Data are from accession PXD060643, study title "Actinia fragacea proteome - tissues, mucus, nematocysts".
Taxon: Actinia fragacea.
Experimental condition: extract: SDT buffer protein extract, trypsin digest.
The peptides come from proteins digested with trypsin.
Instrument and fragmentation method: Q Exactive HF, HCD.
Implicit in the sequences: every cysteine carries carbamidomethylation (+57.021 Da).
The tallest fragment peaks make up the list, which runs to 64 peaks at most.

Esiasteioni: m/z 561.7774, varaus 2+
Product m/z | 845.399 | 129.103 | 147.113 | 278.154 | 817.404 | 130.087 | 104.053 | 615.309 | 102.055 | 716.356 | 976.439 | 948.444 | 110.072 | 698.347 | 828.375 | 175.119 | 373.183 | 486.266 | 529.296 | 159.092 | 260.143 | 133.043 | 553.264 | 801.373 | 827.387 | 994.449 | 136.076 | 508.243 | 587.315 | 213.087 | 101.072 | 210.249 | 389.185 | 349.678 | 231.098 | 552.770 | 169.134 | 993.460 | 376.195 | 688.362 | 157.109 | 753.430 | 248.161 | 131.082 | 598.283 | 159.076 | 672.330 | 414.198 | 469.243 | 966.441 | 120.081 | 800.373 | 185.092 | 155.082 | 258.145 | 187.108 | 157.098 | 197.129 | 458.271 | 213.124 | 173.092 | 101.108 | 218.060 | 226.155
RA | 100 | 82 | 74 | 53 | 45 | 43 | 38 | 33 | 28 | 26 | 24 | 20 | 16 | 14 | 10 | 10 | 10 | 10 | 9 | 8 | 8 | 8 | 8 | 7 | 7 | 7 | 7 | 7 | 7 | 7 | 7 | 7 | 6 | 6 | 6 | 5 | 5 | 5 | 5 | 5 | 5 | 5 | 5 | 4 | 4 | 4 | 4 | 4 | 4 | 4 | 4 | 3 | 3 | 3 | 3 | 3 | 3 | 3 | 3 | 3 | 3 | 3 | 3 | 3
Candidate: RSEIETEMK
Certainty: confident
Mods: none; Elemental formula: C45H79N13O18S; Calculated mass: 1121.5387 Da; Explained intensity: 81%; Bond coverage: 7 of 8; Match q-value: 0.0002
Fragment annotation:
b7 845.40
y1-H2O 129.10
y1 147.11
y2 278.15
a7 817.40
y1-NH3 130.09
M immonium 104.05
b5 615.31
E immonium 102.06
b6 716.36
b8 976.44
a8 948.44
b6-H2O 698.35
b7-NH3 828.38
b3 373.18
b4 486.27
y2-H2O 260.14
p-NH3^2 553.26
b7-H2O 827.39
y4 508.24
a5 587.32
ET-H2O internal 213.09
y3-H2O 389.19
b6-H2O^2 349.68
ET internal 231.10
p-H2O^2 552.77
a6 688.36
b5-NH3 598.28
b7-H2O^2 414.20
b4-NH3 469.24
y8 966.44
a4 458.27
K immonium 101.11